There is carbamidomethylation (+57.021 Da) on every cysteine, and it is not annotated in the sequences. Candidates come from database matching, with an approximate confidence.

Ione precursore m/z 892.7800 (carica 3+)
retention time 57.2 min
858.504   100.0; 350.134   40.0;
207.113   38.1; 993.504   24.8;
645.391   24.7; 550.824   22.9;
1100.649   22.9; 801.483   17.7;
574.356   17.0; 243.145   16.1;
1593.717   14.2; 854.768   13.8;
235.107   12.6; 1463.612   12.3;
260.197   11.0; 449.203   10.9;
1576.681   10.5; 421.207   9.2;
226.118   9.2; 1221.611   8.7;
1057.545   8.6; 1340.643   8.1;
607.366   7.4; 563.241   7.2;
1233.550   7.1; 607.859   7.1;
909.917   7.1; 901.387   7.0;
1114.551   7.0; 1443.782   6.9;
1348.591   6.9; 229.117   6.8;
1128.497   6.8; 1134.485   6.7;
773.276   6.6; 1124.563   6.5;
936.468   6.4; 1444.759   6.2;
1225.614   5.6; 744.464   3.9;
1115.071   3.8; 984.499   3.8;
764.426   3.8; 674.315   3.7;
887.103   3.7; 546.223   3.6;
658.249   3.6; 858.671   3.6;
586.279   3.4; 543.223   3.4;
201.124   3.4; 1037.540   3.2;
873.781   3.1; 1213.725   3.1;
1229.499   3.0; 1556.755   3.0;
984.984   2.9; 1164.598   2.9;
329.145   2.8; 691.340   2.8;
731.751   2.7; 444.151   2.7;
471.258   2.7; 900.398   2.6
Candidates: {"SFDVNKPGCEVDDLK[+114.0429]GGVAGGSILK": "high, 99%"}
Calculated monoisotopic mass: 2675.3225 Da
Precursor error: -1.6 ppm
Matched intensity: 80%
Cleavages seen: 16 of 24
Precursor neutral mass: 2675.318 Da
Order not shown by the fragments: S1-F2, P7-E10, G20-I23, L24-K25
Annotation: y10 at 858.504, b3 at 350.134, a2 at 207.113, y19++ at 993.504, y7 at 645.391, y11++ at 550.824, y11 at 1100.649, y9 at 801.483, y6 at 574.356, internal NK at 243.145, b2 at 235.107, b13 at 1463.612, y2 at 260.197, b4 at 449.203, b14 at 1576.681, a4 at 421.207, y23++ at 1221.611, y20++ at 1057.545, y12++ at 607.366, b5 at 563.241, b11 at 1233.550, b15++ at 909.917, y14 at 1443.782, b12 at 1348.591, internal EV at 229.117, b10 at 1134.485, y18-NH3++ at 936.468, y8 at 744.464, y19-H2O++ at 984.499, b6-NH3 at 674.315, p-NH3+++ at 887.103, b5-NH3 at 546.223, internal PGCEVD at 658.249, internal DDLK[+114.0429] at 586.279, internal PGCEV at 543.223, internal SI at 201.124, y12 at 1213.725, y19-NH3++ at 984.984, internal DVN at 329.145, b6 at 691.340, internal PGCE at 444.151, internal DLK[+114.0429] at 471.258

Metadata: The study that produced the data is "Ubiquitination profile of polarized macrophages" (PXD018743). The material is from Mus musculus. Sample conditions: material: macrophages; treatment: interleukin-4; extract: K-ε-GG ubiquitin remnant peptide enrichment. The protease used was trypsin. Which instrument and fragmentation? Q Exactive and HCD.